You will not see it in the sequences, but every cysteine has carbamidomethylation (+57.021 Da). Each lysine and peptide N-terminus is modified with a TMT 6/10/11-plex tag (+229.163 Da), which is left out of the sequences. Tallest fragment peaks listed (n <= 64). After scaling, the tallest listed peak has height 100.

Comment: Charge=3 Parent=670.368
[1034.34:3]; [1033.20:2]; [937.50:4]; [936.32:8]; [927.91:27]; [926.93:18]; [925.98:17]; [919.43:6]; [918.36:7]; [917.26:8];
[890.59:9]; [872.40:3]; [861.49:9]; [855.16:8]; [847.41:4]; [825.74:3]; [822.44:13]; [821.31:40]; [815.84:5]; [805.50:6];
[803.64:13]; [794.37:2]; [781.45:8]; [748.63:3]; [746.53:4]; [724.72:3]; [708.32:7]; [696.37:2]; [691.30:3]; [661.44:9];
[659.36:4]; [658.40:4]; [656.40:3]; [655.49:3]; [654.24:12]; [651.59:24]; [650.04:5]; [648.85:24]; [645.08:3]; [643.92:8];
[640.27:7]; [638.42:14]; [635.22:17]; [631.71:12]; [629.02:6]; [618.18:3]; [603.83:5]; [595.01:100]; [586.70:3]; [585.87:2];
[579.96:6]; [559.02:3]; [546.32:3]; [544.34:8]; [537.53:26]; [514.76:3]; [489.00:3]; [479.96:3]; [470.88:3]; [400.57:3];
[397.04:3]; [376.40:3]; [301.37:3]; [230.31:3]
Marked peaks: b7²⁺ = 595.01; y6 = 821.31; b6²⁺ or y11³⁺ = 537.53; b8²⁺ = 651.59; y6 isotope = 822.44; b11²⁺ = 861.49; y12²⁺ = 855.16; y7 = 936.32; b10²⁺ = 781.45; y5 = 708.32; y11²⁺ = 805.50; y7 isotope = 937.50; y10²⁺ = 748.63
Assignment: AVNSKDDLPYCLR
ID confidence: 99%
Share of listed intensity explained: 44%
Cleavages seen: 8 of 12
Protein: PAN2-PAN3 deadenylation complex subunit PAN3 (PAN3, Q58A45)
Protein positions: 509-521
Species: Homo sapiens

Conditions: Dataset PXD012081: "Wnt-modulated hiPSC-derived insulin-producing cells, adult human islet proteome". The specimen is from Homo sapiens. Digestion was done with trypsin. These are CID spectra acquired on Orbitrap Fusion. Fragment m/z values are accurate only to about 0.5.